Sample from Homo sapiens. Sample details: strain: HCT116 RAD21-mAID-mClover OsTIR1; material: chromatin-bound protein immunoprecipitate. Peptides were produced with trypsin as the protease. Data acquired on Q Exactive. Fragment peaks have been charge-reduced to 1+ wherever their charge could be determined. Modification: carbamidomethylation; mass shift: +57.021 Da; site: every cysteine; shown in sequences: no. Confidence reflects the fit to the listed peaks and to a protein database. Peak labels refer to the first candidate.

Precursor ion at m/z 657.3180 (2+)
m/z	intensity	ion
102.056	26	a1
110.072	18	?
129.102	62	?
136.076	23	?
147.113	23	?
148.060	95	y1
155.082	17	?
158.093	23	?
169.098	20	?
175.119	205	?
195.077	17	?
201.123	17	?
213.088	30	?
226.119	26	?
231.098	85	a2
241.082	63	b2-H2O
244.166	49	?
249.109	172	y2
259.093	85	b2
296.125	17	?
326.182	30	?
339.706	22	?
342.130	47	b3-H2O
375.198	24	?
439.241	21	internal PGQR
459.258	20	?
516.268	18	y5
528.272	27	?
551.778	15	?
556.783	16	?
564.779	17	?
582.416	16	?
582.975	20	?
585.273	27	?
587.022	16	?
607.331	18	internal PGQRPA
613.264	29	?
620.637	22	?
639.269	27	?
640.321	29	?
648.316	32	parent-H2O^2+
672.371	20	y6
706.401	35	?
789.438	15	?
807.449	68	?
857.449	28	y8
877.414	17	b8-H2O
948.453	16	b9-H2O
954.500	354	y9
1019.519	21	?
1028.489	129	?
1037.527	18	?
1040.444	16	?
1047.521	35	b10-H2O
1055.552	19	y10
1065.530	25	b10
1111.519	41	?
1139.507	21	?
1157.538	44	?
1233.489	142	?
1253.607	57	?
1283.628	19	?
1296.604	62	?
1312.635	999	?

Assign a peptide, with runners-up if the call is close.
EETPGQRPAVTE (near certain, 99%)

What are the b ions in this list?
b2 and b10.

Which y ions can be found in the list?
y1, y2, y5, y6, y8, y9 and y10.

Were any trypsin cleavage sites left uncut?
Missed cleavages: none.

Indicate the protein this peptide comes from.
Serine/arginine repetitive matrix protein 2 (SRRM2, Q9UQ35), residues 109 to 120.